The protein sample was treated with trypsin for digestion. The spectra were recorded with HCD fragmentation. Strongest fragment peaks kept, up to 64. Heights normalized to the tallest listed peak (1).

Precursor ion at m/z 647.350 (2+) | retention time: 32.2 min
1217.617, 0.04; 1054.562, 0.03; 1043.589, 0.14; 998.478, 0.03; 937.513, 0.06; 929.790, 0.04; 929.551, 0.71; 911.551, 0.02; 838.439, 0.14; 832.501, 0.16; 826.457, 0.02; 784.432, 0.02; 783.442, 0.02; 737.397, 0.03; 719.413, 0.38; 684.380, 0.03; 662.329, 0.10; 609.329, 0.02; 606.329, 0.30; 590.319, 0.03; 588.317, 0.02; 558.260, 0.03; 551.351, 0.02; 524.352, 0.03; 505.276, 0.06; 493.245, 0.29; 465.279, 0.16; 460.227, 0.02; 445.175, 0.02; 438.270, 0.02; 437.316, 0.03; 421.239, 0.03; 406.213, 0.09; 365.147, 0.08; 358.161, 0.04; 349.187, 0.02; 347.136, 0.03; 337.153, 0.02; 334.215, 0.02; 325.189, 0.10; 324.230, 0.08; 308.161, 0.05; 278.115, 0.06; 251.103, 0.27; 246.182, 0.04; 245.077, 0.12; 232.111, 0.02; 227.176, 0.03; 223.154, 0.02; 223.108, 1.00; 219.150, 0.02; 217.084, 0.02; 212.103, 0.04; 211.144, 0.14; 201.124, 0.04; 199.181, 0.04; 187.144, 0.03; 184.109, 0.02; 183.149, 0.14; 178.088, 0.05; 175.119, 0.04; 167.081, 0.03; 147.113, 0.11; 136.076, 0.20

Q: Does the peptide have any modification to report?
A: Yes, modified as follows: carbamidomethylation on C9.

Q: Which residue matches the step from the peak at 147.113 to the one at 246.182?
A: They sit 99.069 apart, and that matches valine (V) (residue mass 99.068).

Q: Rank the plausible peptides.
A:
1) SYNPLLLSC(cam)VK, very strong, 99%

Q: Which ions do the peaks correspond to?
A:
223.108,a2
929.551,y8
719.413,y6
606.329,y5
493.245,y4
251.103,b2
136.076,imm Y
465.279,y8 2+
832.501,y7
183.149,internal PL-CO
211.144,internal PL
1043.589,y9
147.113,y1
325.189,internal NPL
406.213,y3
365.147,b3
324.230,internal PLL
278.115,internal YN
212.103,internal NP
246.182,y2
201.124,internal LS
199.181,internal LL-CO
347.136,b3-H2O
684.380,internal PLLLSC(cam)
558.260,b5-NH3
227.176,internal LL
437.316,internal PLLL
438.270,internal NPLL
783.442,b7-H2O
460.227,internal LSC(cam)V
445.175,b4-NH3
588.317,y5-H2O
184.109,internal NP-CO
337.153,a3
784.432,b7-NH3

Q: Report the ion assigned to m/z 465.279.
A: Peak at m/z 465.279, assigned y8 2+: the last 8 residues (PLLLSCVK), charge 2+.